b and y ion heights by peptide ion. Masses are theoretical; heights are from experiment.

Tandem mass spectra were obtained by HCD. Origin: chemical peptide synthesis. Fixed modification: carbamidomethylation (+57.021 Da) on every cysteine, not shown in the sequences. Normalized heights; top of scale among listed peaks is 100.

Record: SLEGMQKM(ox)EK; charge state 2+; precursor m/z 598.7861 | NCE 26
147.113 (53) y1
201.123 (79) b2
423.191 (15) y3
434.207 (36) y7++
498.728 (100) y8++
551.286 (11) y4
555.270 (15) y9++
679.344 (15) y5
867.406 (61) y7
996.449 (61) y8
1050.459 (35) b9

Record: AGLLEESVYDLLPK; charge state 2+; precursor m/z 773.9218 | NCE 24
129.066 (1) b2
147.113 (4) y1
242.150 (87) b3
244.166 (100) y2
355.234 (31) b4
357.250 (28) y3
424.250 (1) y7++
467.766 (1) y8++
470.334 (11) y4
484.277 (24) b5
532.287 (1) y9++
585.361 (16) y5
596.808 (2) y10++
613.319 (18) b6
653.350 (17) y11++
700.351 (7) b7
709.893 (6) y12++
738.403 (1) y13++
748.424 (52) y6
799.420 (6) b8
847.492 (23) y7
934.524 (65) y8
962.483 (3) b9
1063.567 (77) y9
1077.510 (8) b10
1190.594 (12) b11
1192.610 (96) y10
1303.678 (11) b12
1305.694 (24) y11
1418.778 (1) y12

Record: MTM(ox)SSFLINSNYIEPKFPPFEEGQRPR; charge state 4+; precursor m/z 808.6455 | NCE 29
175.119 (17) y1
233.095 (12) b2
272.172 (12) y2
307.180 (5) y5++
371.701 (5) y6++
380.131 (9) b3
467.163 (5) b4
528.948 (13) y13+++
558.283 (9) y9++
606.810 (40) y10++
680.344 (22) y11++
731.036 (11) y18+++
742.395 (10) y6
769.050 (47) y19+++
792.918 (100) y13++
806.745 (41) y20+++
814.347 (8) b7
844.440 (33) y21+++
857.439 (39) y14++
893.462 (19) y22+++
913.981 (29) y15++
922.473 (14) y23+++
951.484 (21) y24+++
995.513 (25) y16++
1052.534 (12) y17++
1096.050 (16) y18++
1153.072 (34) y19++
1209.614 (16) y20++

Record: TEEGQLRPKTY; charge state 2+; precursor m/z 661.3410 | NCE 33
182.081 (15) y1
231.098 (97) b2
283.129 (24) y2
360.140 (14) b3
407.706 (1) b7++
411.224 (5) y3
417.162 (3) b4
481.775 (9) y8++
508.277 (23) y4
520.280 (7) b9++
545.220 (5) b5
546.296 (23) y9++
570.804 (31) b10++
610.817 (13) y10++
658.304 (3) b6
664.378 (34) y5
777.462 (41) y6
814.405 (36) b7
905.520 (15) y7
962.542 (85) y8
1039.553 (25) b9
1091.584 (100) y9
1220.627 (4) y10

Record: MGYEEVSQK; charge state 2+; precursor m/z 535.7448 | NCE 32
147.113 (9) y1
189.069 (27) b2
275.171 (7) y2
352.133 (13) b3
362.203 (37) y3
441.714 (8) y7++
461.272 (20) y4
481.175 (3) b4
590.314 (35) y5
610.218 (3) b5
719.357 (50) y6
882.420 (34) y7
939.442 (100) y8

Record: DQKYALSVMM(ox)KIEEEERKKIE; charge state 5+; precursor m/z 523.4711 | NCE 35
148.060 (98) y1
244.093 (63) b2
261.145 (19) y2
268.164 (3) y6+++
303.648 (4) b5++
311.178 (3) y7+++
337.221 (4) y5++
360.190 (4) b6++
372.188 (9) b3
389.239 (6) y3
401.743 (22) y6++
453.240 (3) b8++
466.264 (11) y7++
477.600 (5) y11+++
526.612 (23) y12+++
530.785 (9) y8++
535.251 (22) b4
570.292 (100) y13+++
595.307 (28) y9++
603.315 (40) y14+++
606.288 (60) b5
632.325 (96) y15+++
651.849 (27) y10++
670.020 (9) y16+++
715.896 (36) y11++
719.372 (8) b6
748.053 (4) y18+++
789.414 (19) y12++
854.934 (22) y13++
1060.563 (3) y8
1189.606 (3) y9

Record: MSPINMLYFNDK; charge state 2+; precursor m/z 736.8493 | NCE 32
147.113 (10) y1
219.080 (16) b2
262.140 (13) y2
316.133 (3) b3
376.183 (28) y3
523.251 (43) y4
543.260 (5) b5
579.287 (1) y9++
627.813 (42) y10++
671.329 (6) y11++
674.300 (3) b6
686.314 (57) y5
799.398 (44) y6
930.439 (32) y7
1044.482 (100) y8
1157.566 (26) y9
1254.619 (22) y10
1341.651 (5) y11

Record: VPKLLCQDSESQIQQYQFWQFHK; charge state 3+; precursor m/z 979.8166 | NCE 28
147.113 (25) y1
284.172 (66) y2
431.240 (65) y3
438.307 (43) b4
551.392 (45) b5
693.340 (80) b12++
720.346 (40) y10++
745.378 (70) y5
776.888 (44) y11++
892.446 (100) y6
959.472 (46) b16++
1020.505 (83) y7
1183.568 (93) y8
1311.627 (65) y9
1385.673 (80) b12
1439.686 (67) y10
1498.757 (43) b13

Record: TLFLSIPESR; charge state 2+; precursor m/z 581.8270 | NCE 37
175.119 (12) y1
215.139 (76) b2
262.151 (40) y2
301.169 (1) y5++
362.207 (19) b3
391.194 (1) y3
475.292 (1) b4
488.246 (70) y4
562.324 (1) b5
601.330 (19) y5
688.362 (100) y6
801.446 (54) y7
948.515 (67) y8
1061.599 (1) y9

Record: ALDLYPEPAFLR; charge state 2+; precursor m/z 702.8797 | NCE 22
175.119 (1) y1
185.128 (3) b2
288.203 (1) y2
300.155 (14) b3
413.239 (17) b4
415.232 (3) y7++
435.271 (1) y3
496.764 (4) y8++
553.306 (1) y9++
576.303 (28) b5
603.361 (4) y5
610.819 (1) y10++
667.361 (1) y11++
673.356 (1) b6
732.404 (2) y6
802.398 (1) b7
829.457 (100) y7
970.488 (1) b9
992.520 (20) y8
1105.604 (3) y9
1220.631 (4) y10
1230.641 (1) b11

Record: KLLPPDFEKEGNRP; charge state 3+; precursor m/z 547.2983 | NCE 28
116.071 (13) y1
242.186 (5) b2
350.690 (4) y6++
355.270 (9) b3
443.236 (5) y4
488.746 (7) y8++
572.279 (7) y5
594.786 (11) y10++
643.312 (100) y11++
664.403 (2) b6
699.854 (27) y12++
756.396 (11) y13++
829.416 (2) y7
1188.564 (4) y10